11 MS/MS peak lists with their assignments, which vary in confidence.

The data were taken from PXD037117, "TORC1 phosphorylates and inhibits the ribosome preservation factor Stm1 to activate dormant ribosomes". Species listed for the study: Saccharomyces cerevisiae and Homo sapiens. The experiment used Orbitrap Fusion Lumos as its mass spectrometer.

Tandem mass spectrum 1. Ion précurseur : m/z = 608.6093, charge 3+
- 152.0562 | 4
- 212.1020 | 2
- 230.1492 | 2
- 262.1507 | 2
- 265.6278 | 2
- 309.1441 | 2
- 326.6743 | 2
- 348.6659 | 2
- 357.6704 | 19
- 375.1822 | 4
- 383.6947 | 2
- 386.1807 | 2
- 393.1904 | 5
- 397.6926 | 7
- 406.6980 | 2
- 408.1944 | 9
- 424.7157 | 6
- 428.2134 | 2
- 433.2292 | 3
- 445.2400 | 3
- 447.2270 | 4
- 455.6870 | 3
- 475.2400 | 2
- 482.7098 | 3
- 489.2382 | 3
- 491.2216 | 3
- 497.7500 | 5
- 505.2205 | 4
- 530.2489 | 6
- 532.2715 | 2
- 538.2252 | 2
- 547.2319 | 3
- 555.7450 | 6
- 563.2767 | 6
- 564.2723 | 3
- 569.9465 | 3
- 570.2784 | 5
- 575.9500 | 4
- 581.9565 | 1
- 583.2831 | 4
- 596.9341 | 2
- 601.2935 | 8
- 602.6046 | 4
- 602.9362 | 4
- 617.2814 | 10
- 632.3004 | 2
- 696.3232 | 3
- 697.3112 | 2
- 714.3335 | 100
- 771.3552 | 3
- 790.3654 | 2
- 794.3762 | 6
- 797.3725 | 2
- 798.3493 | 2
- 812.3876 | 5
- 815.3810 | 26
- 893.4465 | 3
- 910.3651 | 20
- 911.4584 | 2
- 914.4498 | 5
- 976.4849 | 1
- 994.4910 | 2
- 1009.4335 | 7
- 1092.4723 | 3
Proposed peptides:
  KTSQSS[Phospho]PNVTPSHMSR (confidence 95%)
Elemental formula: C70H119N24O29PS; Bonds covered: 11 of 15; Measured neutral mass: 1822.806 Da
Fragment assignments: int. PN (212.1020) | b2 (230.1492) | y2 (262.1507) | y4++ (265.6278) | y5++ (309.1441) | y6-H2O++ (348.6659) | y6++ (357.6704) | y3-H2O (375.1822) | y3 (393.1904) | b8-H3PO4++ (406.6980) | y7++ (408.1944) | b4-NH3 (428.2134) | b4 (445.2400) | b8++ (455.6870) | b9++ (505.2205) | y4 (530.2489) | b5 (532.2715) | b10-NH3++ (547.2319) | b10++ (555.7450) | y10++ (563.2767) | precursor-H3PO4+++ (575.9500) | b6-H3PO4 (601.2935) | precursor-H2O+++ (602.6046) | precursor-NH3+++ (602.9362) | y5 (617.2814) | y6-H2O (696.3232) | y6-NH3 (697.3112) | y6 (714.3335) | y7-H2O (797.3725) | y7-NH3 (798.3493) | b8-H3PO4 (812.3876) | y7 (815.3810) | b8 (910.3651) | b9-H3PO4 (911.4584) | y8 (914.4498) | b9 (1009.4335) | b10-H2O (1092.4723)

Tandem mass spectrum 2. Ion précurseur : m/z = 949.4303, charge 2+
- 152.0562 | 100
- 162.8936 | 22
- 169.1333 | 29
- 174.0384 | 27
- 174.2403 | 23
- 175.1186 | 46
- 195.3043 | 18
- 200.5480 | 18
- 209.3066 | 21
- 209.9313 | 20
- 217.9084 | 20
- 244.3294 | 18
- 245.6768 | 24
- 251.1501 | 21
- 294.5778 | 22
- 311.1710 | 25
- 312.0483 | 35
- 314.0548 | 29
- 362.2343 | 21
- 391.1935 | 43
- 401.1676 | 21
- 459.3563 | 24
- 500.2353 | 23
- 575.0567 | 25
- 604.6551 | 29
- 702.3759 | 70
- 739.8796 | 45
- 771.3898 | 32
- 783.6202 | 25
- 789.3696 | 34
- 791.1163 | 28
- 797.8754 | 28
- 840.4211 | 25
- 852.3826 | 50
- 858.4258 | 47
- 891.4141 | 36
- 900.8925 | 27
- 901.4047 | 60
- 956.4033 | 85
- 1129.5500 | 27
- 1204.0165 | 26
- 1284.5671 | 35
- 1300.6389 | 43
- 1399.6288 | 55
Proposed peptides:
  TSDPVNTNISS[Phospho]PTLTDR (confidence 95%)
Elemental formula: C74H125N22O34P; Bonds covered: 8 of 16; Measured neutral mass: 1896.846 Da
Fragment assignments: y1 (175.1186) | int. PVN (311.1710) | y3 (391.1935) | b4 (401.1676) | b5 (500.2353) | y6 (702.3759) | y7-H3PO4 (771.3898) | y14-NH3++ (789.3696) | y14++ (797.8754) | y8-H3PO4 (858.4258) | y8 (956.4033) | y11 (1284.5671) | y12-H3PO4 (1300.6389)

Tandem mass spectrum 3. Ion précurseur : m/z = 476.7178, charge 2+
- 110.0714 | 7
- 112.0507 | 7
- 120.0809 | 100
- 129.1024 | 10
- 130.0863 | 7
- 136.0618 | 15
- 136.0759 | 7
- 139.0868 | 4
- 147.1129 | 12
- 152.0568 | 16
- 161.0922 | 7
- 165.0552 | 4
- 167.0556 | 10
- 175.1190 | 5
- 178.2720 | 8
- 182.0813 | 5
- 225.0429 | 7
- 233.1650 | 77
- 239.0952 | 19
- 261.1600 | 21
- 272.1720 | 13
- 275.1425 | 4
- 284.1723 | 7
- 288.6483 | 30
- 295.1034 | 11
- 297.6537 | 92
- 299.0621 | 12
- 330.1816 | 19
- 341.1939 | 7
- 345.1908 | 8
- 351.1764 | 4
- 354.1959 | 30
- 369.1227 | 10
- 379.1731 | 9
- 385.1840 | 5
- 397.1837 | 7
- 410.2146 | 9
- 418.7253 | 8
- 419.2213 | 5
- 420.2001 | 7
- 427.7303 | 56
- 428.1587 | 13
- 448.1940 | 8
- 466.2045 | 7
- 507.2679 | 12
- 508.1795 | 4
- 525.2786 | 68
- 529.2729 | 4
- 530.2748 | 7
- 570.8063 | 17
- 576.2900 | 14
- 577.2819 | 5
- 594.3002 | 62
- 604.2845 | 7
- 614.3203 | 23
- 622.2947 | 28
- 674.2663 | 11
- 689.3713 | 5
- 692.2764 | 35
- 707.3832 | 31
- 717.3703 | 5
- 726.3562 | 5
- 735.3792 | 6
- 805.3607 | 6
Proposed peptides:
  FLS[Phospho]PSGHK (confidence 98%)
Elemental formula: C40H62N11O14P; Bonds covered: 6 of 7; Measured neutral mass: 951.421 Da
Fragment assignments: imm(H) (110.0714) | imm(F) (120.0809) | y1-H2O (129.1024) | y1-NH3 (130.0863) | y1 (147.1129) | a2 (233.1650) | b2 (261.1600) | y2 (284.1723) | y6-H3PO4++ (297.6537) | b3-H3PO4 (330.1816) | y3 (341.1939) | y7-H3PO4++ (354.1959) | int. PSGH (379.1731) | y4-H2O (410.2146) | precursor-H3PO4++ (427.7303) | b3 (428.1587) | y5-H2O (507.2679) | y5 (525.2786) | y6-H3PO4 (594.3002) | y6-H2O (674.2663) | y6 (692.2764) | y7-H3PO4 (707.3832) | y7 (805.3607)

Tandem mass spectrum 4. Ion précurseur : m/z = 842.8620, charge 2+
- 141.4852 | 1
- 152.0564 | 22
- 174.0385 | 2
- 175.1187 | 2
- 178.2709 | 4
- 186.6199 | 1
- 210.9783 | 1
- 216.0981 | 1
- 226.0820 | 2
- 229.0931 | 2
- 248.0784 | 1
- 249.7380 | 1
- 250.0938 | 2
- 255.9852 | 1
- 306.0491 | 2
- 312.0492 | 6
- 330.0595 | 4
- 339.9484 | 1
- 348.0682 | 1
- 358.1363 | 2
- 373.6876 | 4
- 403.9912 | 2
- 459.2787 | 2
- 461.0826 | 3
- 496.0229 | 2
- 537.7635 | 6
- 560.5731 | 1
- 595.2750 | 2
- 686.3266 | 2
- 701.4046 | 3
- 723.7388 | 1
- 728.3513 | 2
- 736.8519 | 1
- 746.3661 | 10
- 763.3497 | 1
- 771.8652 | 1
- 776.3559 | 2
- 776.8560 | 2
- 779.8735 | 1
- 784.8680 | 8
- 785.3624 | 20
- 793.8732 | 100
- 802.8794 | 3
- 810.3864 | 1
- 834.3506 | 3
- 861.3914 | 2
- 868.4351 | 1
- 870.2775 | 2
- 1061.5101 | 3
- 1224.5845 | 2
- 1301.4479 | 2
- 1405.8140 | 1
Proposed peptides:
  NTLS[Phospho]DEEDLEQRR (confidence 99%)
Elemental formula: C63H106N21O31P; Bonds covered: 6 of 12; Measured neutral mass: 1683.709 Da
Fragment assignments: y1 (175.1187) | b2 (216.0981) | y3 (459.2787) | y8++ (537.7635) | y9++ (595.2750) | y11-H3PO4++ (686.3266) | y5 (701.4046) | y12-H3PO4++ (736.8519) | precursor-H3PO4++ (793.8732) | precursor-NH3++ (834.3506)

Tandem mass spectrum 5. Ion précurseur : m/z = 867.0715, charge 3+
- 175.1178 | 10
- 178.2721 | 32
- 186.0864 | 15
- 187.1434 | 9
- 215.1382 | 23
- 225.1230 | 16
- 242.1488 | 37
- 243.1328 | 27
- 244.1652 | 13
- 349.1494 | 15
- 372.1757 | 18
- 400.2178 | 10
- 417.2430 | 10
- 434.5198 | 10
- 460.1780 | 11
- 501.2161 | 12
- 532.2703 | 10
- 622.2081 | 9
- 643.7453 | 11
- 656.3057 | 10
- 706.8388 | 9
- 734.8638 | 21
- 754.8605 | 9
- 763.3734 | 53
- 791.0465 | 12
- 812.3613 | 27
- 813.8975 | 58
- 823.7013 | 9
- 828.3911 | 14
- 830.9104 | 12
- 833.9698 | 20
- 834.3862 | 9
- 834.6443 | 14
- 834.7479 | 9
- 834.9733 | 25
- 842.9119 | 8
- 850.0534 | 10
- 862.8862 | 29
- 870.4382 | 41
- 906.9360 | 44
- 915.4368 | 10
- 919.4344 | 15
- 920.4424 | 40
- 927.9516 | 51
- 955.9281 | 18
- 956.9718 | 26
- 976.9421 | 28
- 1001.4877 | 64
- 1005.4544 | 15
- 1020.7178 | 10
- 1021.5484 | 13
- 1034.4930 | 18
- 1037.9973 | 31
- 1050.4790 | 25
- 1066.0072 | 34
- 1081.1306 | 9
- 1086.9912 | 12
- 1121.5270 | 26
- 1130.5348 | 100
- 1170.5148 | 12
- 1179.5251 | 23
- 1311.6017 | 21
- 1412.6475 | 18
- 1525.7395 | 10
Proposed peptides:
  LQGQYVGVMITAS[Phospho]HNPYQDNGVK (confidence 95%)
Elemental formula: C110H172N31O38PS; Bonds covered: 9 of 22; Measured neutral mass: 2598.193 Da
Fragment assignments: int. QG (186.0864) | int. IT-CO (187.1434) | int. IT (215.1382) | b2-NH3 (225.1230) | b2 (242.1488) | int. GQY (349.1494) | y4-NH3 (400.2178) | y4 (417.2430) | y5 (532.2703) | y12-H3PO4++ (656.3057) | y13-H3PO4++ (706.8388) | y14-H3PO4++ (763.3734) | y14++ (812.3613) | y17-H3PO4++ (906.9360) | y8 (920.4424) | y17++ (955.9281) | y18++ (1005.4544) | y9 (1034.4930) | y19-H3PO4++ (1037.9973) | y19++ (1086.9912) | y21-H3PO4++ (1130.5348) | y21-H2O++ (1170.5148) | y21++ (1179.5251) | y12-H3PO4 (1311.6017) | y13-H3PO4 (1412.6475) | y14-H3PO4 (1525.7395)

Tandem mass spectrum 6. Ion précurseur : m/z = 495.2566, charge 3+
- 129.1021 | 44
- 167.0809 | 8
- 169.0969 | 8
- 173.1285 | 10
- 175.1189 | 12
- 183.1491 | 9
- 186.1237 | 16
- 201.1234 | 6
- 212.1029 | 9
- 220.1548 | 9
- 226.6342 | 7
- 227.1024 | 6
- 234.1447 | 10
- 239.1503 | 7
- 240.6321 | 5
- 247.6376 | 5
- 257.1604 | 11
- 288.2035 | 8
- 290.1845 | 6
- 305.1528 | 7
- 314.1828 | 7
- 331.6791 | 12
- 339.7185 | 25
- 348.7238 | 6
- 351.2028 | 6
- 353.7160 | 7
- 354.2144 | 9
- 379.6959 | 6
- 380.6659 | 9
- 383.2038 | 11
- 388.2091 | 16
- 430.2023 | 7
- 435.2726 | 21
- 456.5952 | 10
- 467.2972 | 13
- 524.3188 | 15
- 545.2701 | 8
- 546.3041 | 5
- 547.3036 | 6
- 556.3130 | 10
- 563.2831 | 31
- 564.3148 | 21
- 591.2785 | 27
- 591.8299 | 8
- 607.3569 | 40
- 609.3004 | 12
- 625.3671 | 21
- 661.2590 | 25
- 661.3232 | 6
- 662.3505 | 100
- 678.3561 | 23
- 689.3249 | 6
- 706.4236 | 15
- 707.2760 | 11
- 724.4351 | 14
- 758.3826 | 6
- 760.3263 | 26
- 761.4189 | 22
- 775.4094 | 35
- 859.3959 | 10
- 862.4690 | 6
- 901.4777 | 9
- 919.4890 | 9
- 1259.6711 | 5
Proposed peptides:
  GKAPIGTVVS[Phospho]PYSK (confidence 95%)
Elemental formula: C64H107N16O22P; Bonds covered: 9 of 13; Measured neutral mass: 1482.748 Da
Fragment assignments: y1-H2O (129.1021) | b2-NH3 (169.0969) | int. TV-CO (173.1285) | b2 (186.1237) | int. TV (201.1234) | y2 (234.1447) | b3-H2O (239.1503) | b3 (257.1604) | y6-H3PO4++ (331.6791) | b8-H2O++ (353.7160) | b4 (354.2144) | y6++ (380.6659) | y7++ (430.2023) | b5 (467.2972) | b6 (524.3188) | y5-H3PO4 (563.2831) | b7-H2O (607.3569) | b7 (625.3671) | y5 (661.2590) | y6-H3PO4 (662.3505) | b8-H2O (706.4236) | b8 (724.4351) | y6 (760.3263) | y7-H3PO4 (761.4189) | y7 (859.3959) | y8-H3PO4 (862.4690) | y9-H3PO4 (919.4890)

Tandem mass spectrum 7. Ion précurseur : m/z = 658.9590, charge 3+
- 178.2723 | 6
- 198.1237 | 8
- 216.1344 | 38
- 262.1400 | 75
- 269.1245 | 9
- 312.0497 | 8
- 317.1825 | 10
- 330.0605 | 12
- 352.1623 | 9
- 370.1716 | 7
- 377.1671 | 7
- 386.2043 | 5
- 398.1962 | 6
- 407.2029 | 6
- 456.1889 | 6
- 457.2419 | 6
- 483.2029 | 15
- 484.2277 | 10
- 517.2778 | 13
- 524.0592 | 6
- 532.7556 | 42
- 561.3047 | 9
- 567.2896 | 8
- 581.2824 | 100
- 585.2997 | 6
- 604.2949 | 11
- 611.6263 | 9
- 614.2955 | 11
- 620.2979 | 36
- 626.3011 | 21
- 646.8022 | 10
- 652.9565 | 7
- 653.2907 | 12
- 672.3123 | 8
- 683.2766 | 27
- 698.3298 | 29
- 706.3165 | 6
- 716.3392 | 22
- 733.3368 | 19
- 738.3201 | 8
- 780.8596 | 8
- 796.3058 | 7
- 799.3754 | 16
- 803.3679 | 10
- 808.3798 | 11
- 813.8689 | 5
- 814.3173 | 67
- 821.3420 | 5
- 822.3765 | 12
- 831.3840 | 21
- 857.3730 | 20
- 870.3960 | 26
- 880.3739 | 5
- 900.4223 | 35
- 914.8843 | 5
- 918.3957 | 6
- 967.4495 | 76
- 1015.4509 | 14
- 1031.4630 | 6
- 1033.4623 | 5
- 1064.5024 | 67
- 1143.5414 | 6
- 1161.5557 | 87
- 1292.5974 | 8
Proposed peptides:
  SKTS[Phospho]AQMPPPHENIDDK (confidence 98%)
Elemental formula: C79H128N23O32PS; Bonds covered: 12 of 16; Measured neutral mass: 1973.855 Da
Fragment assignments: b2-H2O (198.1237) | b2 (216.1344) | y2 (262.1400) | b3 (317.1825) | y3 (377.1671) | b4-H3PO4 (386.2043) | b8-H3PO4++ (407.2029) | b8++ (456.1889) | b5-H3PO4 (457.2419) | y8++ (484.2277) | y9++ (532.7556) | y10++ (581.2824) | b6-H3PO4 (585.2997) | y5 (604.2949) | precursor-H3PO4+++ (626.3011) | y11++ (646.8022) | precursor-H2O+++ (652.9565) | precursor-NH3+++ (653.2907) | int. PPPHEN (672.3123) | b6 (683.2766) | int. PHENID (706.3165) | b7-H3PO4 (716.3392) | y6 (733.3368) | y14-H3PO4++ (780.8596) | b7-H2O (796.3058) | b15-H3PO4++ (808.3798) | b7 (814.3173) | y14-NH3++ (821.3420) | y15-H3PO4++ (831.3840) | b15++ (857.3730) | y7 (870.3960) | y15++ (880.3739) | b16++ (914.8843) | y8 (967.4495) | y9 (1064.5024) | y10-H2O (1143.5414) | y10 (1161.5557) | y11 (1292.5974)

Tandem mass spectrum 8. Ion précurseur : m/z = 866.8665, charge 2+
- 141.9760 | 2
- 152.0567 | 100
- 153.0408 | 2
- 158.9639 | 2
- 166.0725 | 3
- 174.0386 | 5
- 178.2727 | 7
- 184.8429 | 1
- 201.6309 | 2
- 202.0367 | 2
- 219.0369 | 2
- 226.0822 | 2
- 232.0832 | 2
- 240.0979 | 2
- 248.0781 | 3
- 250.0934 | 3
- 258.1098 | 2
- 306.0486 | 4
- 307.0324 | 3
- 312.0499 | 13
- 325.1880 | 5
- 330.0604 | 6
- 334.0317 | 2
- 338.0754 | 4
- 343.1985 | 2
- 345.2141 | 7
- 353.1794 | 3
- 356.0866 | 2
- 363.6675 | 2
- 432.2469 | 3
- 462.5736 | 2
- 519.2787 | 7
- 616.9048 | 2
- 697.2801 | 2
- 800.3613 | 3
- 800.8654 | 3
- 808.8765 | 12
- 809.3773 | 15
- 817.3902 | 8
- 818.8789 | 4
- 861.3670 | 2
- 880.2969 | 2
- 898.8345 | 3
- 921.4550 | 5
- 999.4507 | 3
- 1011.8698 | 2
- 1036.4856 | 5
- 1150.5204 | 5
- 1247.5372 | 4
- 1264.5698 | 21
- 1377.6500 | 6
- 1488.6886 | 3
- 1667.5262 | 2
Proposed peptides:
  S[Phospho]STINNDSDSLSSPTK (confidence 70%)
  SS[Phospho]TINNDSDSLSSPTK (confidence 25%)
The site of the modification is ambiguous.
Measured neutral mass: 1731.718 Da
Fragment assignments (top candidate): b3-H3PO4 (258.1098) | b3-H2O (338.0754) | y3 (345.2141) | b3 (356.0866) | y4 (432.2469) | y5 (519.2787) | y8-NH3 (817.3902) | y9 (921.4550) | y10 (1036.4856) | y11 (1150.5204) | y12-NH3 (1247.5372) | y12 (1264.5698) | y13 (1377.6500)

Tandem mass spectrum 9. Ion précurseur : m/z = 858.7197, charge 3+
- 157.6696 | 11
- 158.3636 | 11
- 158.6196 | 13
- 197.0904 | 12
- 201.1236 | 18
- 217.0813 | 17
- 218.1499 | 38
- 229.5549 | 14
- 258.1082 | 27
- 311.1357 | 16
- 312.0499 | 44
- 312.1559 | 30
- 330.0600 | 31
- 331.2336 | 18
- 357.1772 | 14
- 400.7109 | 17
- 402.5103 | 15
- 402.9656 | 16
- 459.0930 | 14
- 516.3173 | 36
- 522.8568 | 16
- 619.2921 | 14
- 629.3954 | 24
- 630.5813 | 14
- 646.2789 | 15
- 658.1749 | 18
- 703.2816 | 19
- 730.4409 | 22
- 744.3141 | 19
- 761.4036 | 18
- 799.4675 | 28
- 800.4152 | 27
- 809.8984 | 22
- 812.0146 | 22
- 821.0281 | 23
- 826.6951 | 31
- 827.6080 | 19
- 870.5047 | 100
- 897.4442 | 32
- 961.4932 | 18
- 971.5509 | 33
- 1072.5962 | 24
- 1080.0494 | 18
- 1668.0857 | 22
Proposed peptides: unassigned
Measured neutral mass: 2573.137 Da

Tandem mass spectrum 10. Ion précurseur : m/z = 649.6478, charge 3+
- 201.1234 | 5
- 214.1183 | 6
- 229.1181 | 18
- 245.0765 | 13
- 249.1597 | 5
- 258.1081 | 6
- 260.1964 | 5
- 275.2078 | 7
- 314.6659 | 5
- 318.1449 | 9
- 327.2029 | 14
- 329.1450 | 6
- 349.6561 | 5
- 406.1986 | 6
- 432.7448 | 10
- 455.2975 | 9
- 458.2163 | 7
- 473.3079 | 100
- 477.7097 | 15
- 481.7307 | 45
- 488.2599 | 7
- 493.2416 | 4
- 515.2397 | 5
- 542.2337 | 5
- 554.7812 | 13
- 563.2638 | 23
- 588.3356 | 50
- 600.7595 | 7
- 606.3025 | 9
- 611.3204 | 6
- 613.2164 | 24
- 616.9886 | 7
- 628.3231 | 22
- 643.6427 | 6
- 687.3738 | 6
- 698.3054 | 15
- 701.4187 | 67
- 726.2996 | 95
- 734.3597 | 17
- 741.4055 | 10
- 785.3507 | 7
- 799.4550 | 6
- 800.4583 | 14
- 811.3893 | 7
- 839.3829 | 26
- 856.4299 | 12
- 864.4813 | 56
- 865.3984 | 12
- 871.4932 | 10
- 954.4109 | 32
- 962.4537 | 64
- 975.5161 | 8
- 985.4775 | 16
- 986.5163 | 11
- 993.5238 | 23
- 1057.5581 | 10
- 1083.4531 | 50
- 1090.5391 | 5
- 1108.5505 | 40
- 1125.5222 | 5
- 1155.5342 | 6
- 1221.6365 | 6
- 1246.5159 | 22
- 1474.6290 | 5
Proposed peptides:
  TRS[Phospho]MGLLDEYIDPTKK (confidence 85%)
  T[Phospho]RSMGLLDEYIDPTKK (confidence 10%)
The site of the modification is ambiguous.
Elemental formula: C81H136N21O30PS; Bonds covered: 9 of 15; Measured neutral mass: 1945.922 Da
Fragment assignments (top candidate): int. LD-CO (201.1234) | int. LD (229.1181) | int. DE (245.0765) | y2 (275.2078) | b6-H3PO4++ (314.6659) | int. PTK (327.2029) | int. EYI (406.1986) | y7++ (432.7448) | y4-H2O (455.2975) | b4-H3PO4 (458.2163) | y4 (473.3079) | b8++ (477.7097) | y8-H2O++ (488.2599) | b9-H3PO4++ (493.2416) | b5-H3PO4 (515.2397) | b9++ (542.2337) | y9++ (554.7812) | y5 (588.3356) | y10++ (611.3204) | b5 (613.2164) | precursor-H3PO4+++ (616.9886) | b6-H3PO4 (628.3231) | precursor-H2O+++ (643.6427) | y12-H2O++ (687.3738) | a6 (698.3054) | y6 (701.4187) | b6 (726.2996) | b7-H3PO4 (741.4055) | a7 (811.3893) | b7 (839.3829) | b8-H3PO4 (856.4299) | y7 (864.4813) | b8 (954.4109) | y8-H2O (975.5161) | b9-H3PO4 (985.4775) | y8 (993.5238) | b9 (1083.4531) | y9-H2O (1090.5391) | y9 (1108.5505) | y10 (1221.6365) | b10 (1246.5159) | b12 (1474.6290)

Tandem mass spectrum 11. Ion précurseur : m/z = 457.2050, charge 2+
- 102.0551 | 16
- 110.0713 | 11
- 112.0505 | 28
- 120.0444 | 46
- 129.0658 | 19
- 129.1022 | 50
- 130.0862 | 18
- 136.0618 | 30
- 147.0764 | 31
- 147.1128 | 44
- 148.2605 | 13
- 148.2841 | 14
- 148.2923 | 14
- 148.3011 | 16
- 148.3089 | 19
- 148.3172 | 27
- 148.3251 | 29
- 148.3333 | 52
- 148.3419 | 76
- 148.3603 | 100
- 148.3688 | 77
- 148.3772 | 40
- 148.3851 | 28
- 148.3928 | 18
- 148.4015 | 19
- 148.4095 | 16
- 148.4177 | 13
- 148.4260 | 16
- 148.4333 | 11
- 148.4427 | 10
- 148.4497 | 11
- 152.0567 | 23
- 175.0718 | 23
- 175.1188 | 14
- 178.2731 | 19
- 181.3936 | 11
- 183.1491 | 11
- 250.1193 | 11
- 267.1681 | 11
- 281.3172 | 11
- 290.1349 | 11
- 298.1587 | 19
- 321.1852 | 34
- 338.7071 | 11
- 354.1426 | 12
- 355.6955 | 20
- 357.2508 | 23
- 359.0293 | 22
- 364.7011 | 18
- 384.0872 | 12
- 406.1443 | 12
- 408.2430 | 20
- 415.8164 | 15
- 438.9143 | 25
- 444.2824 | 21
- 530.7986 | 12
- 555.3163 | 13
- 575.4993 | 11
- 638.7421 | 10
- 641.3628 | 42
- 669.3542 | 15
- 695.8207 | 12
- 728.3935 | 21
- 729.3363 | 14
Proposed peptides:
  SSS[Phospho]QSPIK (confidence 95%)
Elemental formula: C34H61N10O17P; Bonds covered: 4 of 7; Measured neutral mass: 912.395 Da
Fragment assignments: y1-H2O (129.1022) | y1-NH3 (130.0862) | a2 (147.0764) | y1 (147.1128) | b2 (175.0718) | y6-H3PO4++ (321.1852) | y3 (357.2508) | y7-H3PO4++ (364.7011) | y4 (444.2824) | y5-NH3 (555.3163) | y6-H3PO4 (641.3628) | y7-H3PO4 (728.3935)